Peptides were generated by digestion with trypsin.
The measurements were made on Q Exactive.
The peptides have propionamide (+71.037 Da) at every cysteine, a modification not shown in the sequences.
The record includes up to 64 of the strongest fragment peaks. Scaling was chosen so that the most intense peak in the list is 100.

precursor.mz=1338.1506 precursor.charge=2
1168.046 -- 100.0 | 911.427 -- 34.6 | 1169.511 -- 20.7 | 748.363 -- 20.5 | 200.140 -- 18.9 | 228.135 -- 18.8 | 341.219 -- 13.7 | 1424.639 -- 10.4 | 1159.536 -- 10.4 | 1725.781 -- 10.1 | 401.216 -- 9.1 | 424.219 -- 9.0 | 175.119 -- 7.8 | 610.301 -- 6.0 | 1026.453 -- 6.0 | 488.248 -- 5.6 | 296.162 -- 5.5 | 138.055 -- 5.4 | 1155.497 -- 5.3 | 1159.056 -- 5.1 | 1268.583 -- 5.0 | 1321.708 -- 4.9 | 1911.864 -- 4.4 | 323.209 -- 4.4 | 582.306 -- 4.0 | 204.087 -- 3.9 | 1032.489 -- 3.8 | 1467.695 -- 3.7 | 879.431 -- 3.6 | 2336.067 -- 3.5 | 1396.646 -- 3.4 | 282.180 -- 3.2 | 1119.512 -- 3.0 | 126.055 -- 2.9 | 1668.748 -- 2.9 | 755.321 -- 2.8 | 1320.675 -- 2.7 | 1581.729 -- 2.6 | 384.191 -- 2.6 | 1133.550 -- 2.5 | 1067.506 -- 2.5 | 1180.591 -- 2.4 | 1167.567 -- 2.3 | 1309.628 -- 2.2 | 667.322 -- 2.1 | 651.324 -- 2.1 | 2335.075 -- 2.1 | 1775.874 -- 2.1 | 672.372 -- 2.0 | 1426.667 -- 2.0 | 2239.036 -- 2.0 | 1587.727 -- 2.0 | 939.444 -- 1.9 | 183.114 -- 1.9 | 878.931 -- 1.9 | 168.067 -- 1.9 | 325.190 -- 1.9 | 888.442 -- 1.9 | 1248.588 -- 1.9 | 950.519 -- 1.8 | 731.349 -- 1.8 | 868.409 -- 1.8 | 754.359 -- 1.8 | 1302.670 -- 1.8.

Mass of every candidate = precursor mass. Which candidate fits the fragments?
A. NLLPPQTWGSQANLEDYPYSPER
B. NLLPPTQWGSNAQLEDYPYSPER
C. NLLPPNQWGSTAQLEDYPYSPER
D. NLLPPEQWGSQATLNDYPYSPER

Answer: B

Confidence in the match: 90%
Interpreted peaks:
- y1, 175.119
- a2, 200.140
- b2, 228.135
- internal PPT, 296.162
- b3-H2O, 323.209
- b3, 341.219
- y3-NH3, 384.191
- y3, 401.216
- internal PPTQ, 424.219
- y4, 488.248
- internal PPTQW, 610.301
- internal PPTQWG, 667.322
- y6, 748.363
- y7, 911.427
- b8, 950.519
- y8, 1026.453
- y19^2, 1119.512
- y9, 1155.497
- y20-NH3^2, 1159.536
- y20^2, 1168.046
- y10, 1268.583
- y11, 1396.646
- y12, 1467.695
- y13, 1581.729
- y14, 1668.748
- y15, 1725.781
- y16, 1911.864
- y20, 2335.075
- y20 isotope, 2336.067